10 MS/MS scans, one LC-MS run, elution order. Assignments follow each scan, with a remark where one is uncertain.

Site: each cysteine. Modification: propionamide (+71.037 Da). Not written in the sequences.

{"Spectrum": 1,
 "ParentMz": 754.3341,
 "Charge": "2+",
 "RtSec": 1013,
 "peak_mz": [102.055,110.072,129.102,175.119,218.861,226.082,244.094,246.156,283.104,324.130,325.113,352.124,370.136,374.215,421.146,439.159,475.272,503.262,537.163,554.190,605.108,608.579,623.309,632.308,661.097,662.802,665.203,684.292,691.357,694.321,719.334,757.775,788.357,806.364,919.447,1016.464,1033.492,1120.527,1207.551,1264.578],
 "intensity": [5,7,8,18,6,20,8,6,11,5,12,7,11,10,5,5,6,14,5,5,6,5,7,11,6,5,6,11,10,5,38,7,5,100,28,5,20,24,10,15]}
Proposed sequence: none found

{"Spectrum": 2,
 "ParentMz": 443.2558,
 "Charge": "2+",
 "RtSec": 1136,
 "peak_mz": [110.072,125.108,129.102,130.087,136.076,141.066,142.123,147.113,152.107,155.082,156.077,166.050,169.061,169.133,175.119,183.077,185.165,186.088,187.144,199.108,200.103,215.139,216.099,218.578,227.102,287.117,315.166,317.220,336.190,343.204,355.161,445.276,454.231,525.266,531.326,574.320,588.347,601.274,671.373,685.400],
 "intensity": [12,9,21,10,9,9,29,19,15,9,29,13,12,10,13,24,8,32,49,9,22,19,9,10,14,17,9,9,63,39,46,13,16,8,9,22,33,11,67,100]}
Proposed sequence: LTPEQVAK
Estimated confidence: probable, 90%
Calculated monoisotopic mass: 884.4967 Da
Interpreted peaks:
y1	147.113
y3	317.220
y4	445.276
y5	574.320
y6	671.373
y6(2+)	336.190
b2	215.139
y1-H2O	129.102
y1-NH3	130.087
a2	187.144
int. PEQ	355.161
int. PEQV	454.231
int. PEQVA	525.266

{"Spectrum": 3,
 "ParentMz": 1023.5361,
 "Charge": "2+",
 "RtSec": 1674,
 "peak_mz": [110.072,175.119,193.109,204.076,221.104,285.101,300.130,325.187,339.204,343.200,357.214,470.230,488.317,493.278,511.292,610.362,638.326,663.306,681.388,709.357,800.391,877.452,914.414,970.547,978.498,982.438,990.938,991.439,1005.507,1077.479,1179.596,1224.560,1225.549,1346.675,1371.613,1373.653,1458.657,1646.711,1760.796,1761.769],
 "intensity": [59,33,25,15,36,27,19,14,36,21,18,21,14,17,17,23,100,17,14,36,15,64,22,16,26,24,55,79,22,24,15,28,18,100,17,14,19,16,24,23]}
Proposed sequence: none found

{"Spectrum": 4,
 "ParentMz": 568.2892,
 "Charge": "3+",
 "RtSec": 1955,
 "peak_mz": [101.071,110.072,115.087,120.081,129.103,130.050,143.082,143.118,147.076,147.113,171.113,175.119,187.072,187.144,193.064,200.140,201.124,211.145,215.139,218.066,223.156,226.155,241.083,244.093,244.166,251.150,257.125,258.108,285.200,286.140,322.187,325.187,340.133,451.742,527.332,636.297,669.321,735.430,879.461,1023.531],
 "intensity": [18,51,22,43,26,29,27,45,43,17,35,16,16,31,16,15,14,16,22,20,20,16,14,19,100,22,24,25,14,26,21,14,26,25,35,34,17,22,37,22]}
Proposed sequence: no peptide assigned

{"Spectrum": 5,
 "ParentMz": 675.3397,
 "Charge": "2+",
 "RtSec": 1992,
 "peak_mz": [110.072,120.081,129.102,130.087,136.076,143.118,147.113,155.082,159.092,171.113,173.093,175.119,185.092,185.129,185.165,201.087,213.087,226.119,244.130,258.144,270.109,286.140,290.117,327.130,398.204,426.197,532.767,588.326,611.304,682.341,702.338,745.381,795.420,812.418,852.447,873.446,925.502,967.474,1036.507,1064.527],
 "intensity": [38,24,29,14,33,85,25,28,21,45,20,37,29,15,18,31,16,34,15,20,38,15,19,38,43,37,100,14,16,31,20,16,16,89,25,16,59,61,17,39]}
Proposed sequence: GIDPNGLATSFEK as its M+1 isotope
Estimated confidence: probable, 90%
Calculated monoisotopic mass: 1347.6670 Da
Interpreted peaks:
y1	147.113
y5	611.304
y6	682.341
y7	795.420
y8	852.447
b2	171.113
b3	286.140
y1-H2O	129.102
y1-NH3	130.087
a2	143.118
a3	258.144
int. DPN	327.130
immonium F	120.081

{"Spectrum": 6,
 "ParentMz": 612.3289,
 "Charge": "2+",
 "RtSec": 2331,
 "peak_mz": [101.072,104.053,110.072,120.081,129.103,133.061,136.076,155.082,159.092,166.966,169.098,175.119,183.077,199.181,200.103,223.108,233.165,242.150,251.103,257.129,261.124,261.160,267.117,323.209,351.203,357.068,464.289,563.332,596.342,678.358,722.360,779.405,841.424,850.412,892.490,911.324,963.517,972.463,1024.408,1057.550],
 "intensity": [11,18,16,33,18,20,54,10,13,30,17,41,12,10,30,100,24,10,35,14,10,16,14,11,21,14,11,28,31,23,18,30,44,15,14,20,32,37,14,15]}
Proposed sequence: YPAISVAAEFR
Estimated confidence: favoured, 70%
Interpreted peaks:
y1	175.119
y7	779.405
y8	892.490
b2	261.124
int. VAA	242.150
immonium F	120.081
immonium Y	136.076
Further peaks fit a co-eluting peptide: SYMYDFIQR/2 at m/z 611.78, with b2 251.103, y4 563.332, y5 678.358, y6 841.424, y7 972.463

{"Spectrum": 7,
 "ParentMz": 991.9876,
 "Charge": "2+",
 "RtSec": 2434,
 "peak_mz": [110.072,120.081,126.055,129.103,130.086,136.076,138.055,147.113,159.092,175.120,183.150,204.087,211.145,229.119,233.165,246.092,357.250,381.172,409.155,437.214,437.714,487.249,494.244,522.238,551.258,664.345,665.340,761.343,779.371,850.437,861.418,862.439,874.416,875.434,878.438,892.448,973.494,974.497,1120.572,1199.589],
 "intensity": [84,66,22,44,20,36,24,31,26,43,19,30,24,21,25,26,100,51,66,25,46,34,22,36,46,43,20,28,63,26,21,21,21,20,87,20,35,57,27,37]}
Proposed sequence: no peptide assigned

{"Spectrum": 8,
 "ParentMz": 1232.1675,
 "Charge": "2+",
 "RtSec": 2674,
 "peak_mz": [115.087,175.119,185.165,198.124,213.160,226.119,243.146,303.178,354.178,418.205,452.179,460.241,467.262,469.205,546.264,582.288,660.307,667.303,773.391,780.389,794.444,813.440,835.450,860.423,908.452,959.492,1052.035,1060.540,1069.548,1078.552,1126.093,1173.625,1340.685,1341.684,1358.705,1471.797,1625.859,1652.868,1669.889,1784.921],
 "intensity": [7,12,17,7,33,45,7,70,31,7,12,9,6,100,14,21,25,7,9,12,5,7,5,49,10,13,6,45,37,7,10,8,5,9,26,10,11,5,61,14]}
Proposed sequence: IVLPQQDPTLQGITVSINGADQR
Estimated confidence: secure, 99%
Calculated monoisotopic mass: 2462.3129 Da
Interpreted peaks:
y1	175.119
y2	303.178
y3	418.205
y5	546.264
y6	660.307
y7	773.391
y8	860.423
y9	959.492
y10	1060.540
y11	1173.625
y13	1358.705
y14	1471.797
y16	1669.889
y16(2+)	835.450
y17	1784.921
y20(2+)	1069.548
y21(2+)	1126.093
b2	213.160
b7	794.444
y13-H2O	1340.685
y13-NH3	1341.684
y16-NH3	1652.868
a2	185.165
int. PQ-CO	198.124
int. PQ	226.119
int. PQQ	354.178
int. LPQQ	467.262
int. PQQD	469.205
int. PQQDPT	667.303

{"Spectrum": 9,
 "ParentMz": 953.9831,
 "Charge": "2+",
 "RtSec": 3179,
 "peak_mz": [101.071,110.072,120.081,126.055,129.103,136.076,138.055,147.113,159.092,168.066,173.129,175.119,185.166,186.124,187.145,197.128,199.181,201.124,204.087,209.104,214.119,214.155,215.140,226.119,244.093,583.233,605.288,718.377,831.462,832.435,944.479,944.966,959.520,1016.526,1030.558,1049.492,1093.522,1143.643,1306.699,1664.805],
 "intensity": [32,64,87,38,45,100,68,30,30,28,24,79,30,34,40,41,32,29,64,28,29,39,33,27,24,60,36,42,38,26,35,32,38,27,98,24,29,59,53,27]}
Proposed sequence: no peptide assigned

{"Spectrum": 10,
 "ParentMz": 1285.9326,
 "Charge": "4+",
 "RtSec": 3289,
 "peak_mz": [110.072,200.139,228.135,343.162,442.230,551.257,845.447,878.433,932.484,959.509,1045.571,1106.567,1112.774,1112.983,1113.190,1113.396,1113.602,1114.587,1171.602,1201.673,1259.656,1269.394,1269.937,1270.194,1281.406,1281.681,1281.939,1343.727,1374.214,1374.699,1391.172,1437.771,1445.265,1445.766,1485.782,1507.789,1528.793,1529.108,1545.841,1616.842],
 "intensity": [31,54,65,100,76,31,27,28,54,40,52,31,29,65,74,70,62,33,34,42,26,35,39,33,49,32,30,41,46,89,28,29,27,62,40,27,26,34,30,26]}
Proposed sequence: unassigned

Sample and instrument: Digested with trypsin. The measurements were made on Q Exactive.